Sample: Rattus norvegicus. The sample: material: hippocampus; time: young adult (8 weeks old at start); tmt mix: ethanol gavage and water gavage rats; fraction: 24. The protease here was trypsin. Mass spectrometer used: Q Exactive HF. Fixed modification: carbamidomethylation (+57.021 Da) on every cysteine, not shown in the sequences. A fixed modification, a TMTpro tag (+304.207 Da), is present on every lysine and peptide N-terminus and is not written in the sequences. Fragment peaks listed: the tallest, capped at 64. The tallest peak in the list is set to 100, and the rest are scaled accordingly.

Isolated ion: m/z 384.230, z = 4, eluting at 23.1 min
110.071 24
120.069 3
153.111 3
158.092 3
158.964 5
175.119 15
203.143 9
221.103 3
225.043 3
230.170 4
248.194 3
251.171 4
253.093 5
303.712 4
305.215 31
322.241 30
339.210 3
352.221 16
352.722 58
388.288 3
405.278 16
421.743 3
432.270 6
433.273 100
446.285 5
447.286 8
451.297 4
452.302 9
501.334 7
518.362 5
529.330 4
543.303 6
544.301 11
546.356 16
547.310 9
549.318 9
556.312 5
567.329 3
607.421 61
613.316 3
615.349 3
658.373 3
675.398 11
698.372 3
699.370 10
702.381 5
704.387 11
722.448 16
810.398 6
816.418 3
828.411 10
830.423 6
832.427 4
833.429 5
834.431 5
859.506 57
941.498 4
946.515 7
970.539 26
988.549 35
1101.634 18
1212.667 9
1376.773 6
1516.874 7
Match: QIEHDKR [0.99]
Formula: C54[13C]14H114N16[15N]4O19; Monoisotopic mass: 1532.8920 Da; Bond coverage: 6 of 6
Fragment assignments:
* 110.071 = immonium H
* 158.092 = y1-NH3
* 175.119 = y1
* 203.143 = y2³⁺
* 253.093 = int HD
* 305.215 = cleaved tag
* 352.722 = y3-H2O²⁺
* 405.278 = a1
* 421.743 = y4-NH3²⁺
* 433.273 = b1
* 518.362 = a2
* 529.330 = b2-NH3
* 546.356 = b2
* 607.421 = y2
* 658.373 = b3-NH3
* 675.398 = b3
* 722.448 = y3
* 859.506 = y4
* 970.539 = y5-H2O
* 988.549 = y5
* 1101.634 = y6